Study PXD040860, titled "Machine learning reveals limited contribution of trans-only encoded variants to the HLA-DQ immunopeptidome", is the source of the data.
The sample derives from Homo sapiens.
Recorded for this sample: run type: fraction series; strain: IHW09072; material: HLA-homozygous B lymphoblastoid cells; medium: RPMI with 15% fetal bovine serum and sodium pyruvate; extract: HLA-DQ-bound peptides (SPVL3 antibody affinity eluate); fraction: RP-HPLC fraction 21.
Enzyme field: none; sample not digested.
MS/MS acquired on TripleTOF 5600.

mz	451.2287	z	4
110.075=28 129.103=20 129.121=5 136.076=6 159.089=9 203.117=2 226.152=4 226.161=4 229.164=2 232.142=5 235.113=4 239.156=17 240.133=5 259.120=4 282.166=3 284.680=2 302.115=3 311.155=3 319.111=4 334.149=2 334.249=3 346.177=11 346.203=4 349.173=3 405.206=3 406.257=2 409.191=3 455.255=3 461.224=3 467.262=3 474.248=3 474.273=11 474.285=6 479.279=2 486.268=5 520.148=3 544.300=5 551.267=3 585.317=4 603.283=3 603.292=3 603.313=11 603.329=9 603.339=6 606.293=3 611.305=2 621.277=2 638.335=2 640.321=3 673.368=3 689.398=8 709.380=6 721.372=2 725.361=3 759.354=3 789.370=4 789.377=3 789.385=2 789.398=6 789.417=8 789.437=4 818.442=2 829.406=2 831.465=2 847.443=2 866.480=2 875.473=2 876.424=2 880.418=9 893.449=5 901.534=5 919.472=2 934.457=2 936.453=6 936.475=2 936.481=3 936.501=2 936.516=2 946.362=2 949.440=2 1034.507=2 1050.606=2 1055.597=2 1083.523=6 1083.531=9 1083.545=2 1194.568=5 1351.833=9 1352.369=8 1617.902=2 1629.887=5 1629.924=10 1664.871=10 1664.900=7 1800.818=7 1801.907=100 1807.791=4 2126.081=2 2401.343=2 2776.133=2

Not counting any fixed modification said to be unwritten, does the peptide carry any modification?
The answer is no.

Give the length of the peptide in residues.
14 amino acid residues.

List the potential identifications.
* HPKEVQFFWEKNGR, probability 0.99

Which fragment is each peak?
prec (1801.907); y4 (474.273); y5 (603.313); y3 (346.177); y13 (1664.871); Imm-W (159.089); y8 (1083.531); y6 (789.398); y2 (232.142); y9-NH3 (1194.568); b2 (235.113); y5-H2O (585.317); b4-H2O (474.248); y9^2+ (606.293); y7 (936.475)

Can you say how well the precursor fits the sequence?
Calculation gives m/z 451.2338, hence an error of -11.2 ppm.

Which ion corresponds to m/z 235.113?
m/z 235.113, ion b2, the first 2 residues (HP), charge 1+.

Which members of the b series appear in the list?
b2.